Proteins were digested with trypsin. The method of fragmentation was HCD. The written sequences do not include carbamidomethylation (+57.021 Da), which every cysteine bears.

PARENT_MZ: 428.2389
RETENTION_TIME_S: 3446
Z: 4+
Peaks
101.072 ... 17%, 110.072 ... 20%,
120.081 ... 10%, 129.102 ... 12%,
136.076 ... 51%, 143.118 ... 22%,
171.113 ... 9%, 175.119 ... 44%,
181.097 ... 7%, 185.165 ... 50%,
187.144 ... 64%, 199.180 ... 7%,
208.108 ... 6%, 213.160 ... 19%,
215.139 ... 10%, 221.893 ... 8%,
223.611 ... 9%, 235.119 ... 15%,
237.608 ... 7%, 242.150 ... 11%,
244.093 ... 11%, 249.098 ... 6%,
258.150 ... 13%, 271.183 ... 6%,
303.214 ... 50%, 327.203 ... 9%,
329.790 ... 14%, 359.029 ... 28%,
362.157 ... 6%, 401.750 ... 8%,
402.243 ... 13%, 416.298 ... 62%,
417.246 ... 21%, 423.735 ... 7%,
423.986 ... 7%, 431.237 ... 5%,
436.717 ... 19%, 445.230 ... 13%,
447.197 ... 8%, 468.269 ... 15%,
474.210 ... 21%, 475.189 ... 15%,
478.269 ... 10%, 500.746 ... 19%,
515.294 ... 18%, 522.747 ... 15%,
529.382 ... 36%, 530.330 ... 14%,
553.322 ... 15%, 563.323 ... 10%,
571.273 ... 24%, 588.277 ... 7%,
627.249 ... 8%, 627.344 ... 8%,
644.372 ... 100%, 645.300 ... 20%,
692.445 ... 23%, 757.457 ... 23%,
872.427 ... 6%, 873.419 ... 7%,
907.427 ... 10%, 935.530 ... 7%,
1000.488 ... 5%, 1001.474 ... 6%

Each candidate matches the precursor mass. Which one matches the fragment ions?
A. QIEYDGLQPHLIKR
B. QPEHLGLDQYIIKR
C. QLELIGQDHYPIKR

B: QPEHLGLDQYIIKR.

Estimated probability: 99%
Assignments: 101.072 = a1, 110.072 = Imm-H, 136.076 = Imm-Y, 143.118 = int LG-CO, 171.113 = int LG, 175.119 = y1, 208.108 = b2-H2O, 237.608 = b4-H2O^2, 244.093 = int DQ, 303.214 = y2, 402.243 = y6-NH3^2, 416.298 = y3, 423.735 = p-H2O^4, 423.986 = p-NH3^4, 436.717 = b8-H2O^2, 468.269 = y7^2, 474.210 = b4-H2O, 475.189 = b4-NH3, 500.746 = b9-H2O^2, 529.382 = y4, 553.322 = y9^2, 588.277 = b5-NH3, 645.300 = b6-NH3, 692.445 = y5, 872.427 = b8-H2O, 935.530 = y7, 1000.488 = b9-H2O, 1001.474 = b9-NH3